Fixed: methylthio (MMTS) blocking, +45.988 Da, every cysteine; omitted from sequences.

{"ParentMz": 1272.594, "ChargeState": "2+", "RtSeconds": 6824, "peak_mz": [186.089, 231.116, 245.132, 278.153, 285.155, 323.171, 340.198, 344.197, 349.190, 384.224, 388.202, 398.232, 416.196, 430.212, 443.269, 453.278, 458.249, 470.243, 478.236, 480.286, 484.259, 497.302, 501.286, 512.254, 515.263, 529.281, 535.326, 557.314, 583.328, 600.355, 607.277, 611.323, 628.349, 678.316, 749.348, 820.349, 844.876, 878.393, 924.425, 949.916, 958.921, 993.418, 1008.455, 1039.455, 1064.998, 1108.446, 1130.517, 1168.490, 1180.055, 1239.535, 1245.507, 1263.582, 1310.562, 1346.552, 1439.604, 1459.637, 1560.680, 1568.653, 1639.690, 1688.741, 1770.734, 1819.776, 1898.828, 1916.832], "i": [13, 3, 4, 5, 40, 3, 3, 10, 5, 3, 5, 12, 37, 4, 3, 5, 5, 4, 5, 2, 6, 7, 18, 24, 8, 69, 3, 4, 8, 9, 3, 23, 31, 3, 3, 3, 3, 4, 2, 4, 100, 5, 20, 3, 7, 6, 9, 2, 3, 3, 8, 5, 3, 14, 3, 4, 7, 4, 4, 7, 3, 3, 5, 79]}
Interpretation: ANVMLVPMGATITHDDEAAEEAMK (confident, 99%)
Modified residues: none
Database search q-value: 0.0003
Taxon: Heligmosomoides polygyrus
Precursor neutral mass: 2543.173 Da
Ions assigned: 186.09 (b2+) | 231.12 (internal-VM) | 245.13 (internal-ML) | 278.15 (y2+) | 285.16 (b3+) | 349.19 (y3+) | 388.20 (a4+) | 416.20 (b4+) | 443.27 (internal-VMLV) | 478.24 (y4+) | 501.29 (a5+) | 512.25 (b5-NH3+) | 529.28 (b5+) | 600.36 (a6+) | 607.28 (y5+) | 611.32 (b6-NH3+) | 628.35 (b6+) | 678.32 (y6+) | 749.35 (y7+) | 844.88 (y16++) | 878.39 (y8+) | 949.92 (y18-H2O++) | 958.92 (y18++) | 993.42 (y9+) | 1008.46 (y19++) | 1065.00 (y20++) | 1108.45 (y10+) | 1130.52 (y21++) | 1180.06 (y22++) | 1245.51 (y11+) | 1263.58 (parent-H2O++) | 1346.55 (y12+) | 1459.64 (y13+) | 1560.68 (y14+) | 1688.74 (y16+) | 1819.78 (y17+) | 1898.83 (y18-H2O+) | 1916.83 (y18+)

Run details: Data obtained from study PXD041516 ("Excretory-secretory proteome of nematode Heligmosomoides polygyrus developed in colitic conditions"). The sample under study is from Heligmosomoides polygyrus bakeri. Sample details: material: excretory-secretory products; time: L4 stage (6 days post infection). The proteins were cleaved with trypsin. Measured on LTQ Orbitrap Elite.